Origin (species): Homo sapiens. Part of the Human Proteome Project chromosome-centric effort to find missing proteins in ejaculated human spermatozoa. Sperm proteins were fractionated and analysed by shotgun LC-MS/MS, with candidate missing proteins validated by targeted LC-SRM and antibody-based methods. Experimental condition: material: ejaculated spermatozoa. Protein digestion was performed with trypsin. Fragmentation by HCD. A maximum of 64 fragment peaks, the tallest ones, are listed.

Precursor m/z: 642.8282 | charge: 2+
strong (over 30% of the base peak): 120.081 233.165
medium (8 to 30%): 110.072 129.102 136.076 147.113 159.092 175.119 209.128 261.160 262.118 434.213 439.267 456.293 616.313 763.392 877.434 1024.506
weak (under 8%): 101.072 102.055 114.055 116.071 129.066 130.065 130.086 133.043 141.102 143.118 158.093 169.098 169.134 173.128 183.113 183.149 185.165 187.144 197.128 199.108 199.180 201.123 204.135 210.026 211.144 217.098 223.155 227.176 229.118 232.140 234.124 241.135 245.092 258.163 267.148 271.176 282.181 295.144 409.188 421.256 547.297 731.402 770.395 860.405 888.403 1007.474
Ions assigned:
  120.081 immonium F
  233.165 a2+
  175.119 y1+
  1024.506 y8+
  456.293 y4+
  877.434 y7+
  763.392 y6+
  261.160 b2+
  262.118 FN internal
  439.267 y4-NH3+
  409.188 FFN internal
  267.148 FF-CO internal
  860.405 y7-NH3+
  1007.474 y8-NH3+
  158.093 y1-NH3+
  169.098 PA internal
  133.043 immonium C(cam)
  282.181 PAL internal
  141.102 PA-CO internal
  295.144 FF internal
  234.124 FN-CO internal
  271.176 y2-NH3+
Sequence: LFFNFC(+57.02)PALR
Chance of being right: 90%
Mods: carbamidomethylation on C6 | Chemical formula: C62H89N15O13S | Calculated mass: 1283.6485 Da | Precursor error: -5.2 ppm | Matched intensity: 59% | Bond coverage: 5 of 9 | Protein: Leucine-rich repeat and IQ domain-containing protein 3 (LRRIQ3, A6PVS8) | Position in protein: 181-190 | Taxon: Homo sapiens | Observed mass: 1283.642 Da